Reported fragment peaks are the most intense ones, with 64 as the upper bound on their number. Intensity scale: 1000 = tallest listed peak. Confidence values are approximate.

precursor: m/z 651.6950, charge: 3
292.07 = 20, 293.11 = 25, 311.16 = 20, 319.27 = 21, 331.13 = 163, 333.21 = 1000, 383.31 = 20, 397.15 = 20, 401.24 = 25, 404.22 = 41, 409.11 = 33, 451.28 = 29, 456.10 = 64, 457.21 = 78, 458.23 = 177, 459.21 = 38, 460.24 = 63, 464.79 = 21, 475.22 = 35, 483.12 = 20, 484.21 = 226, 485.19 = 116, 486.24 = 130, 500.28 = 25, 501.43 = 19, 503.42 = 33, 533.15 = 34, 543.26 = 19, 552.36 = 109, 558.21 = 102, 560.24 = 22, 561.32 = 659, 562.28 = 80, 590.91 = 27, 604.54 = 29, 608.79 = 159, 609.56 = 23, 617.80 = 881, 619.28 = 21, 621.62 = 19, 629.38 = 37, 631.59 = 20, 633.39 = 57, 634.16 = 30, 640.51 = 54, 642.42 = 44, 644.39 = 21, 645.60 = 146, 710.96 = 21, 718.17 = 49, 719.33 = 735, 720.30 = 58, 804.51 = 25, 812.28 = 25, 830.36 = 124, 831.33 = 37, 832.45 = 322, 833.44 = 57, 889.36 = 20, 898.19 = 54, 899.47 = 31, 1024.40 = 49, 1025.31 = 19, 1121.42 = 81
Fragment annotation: -
Putative IDs: none found
Precursor neutral mass: 1952.063 Da

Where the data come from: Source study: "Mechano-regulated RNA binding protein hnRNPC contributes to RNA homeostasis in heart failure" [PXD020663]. The sample derives from Homo sapiens. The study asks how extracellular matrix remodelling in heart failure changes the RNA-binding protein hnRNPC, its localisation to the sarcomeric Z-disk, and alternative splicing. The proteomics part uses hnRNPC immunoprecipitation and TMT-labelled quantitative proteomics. Digestion of the proteins employed trypsin. Precursors were fragmented using CID; instrument: Orbitrap Fusion Lumos. Expect fragment mass errors of up to 0.5 m/z.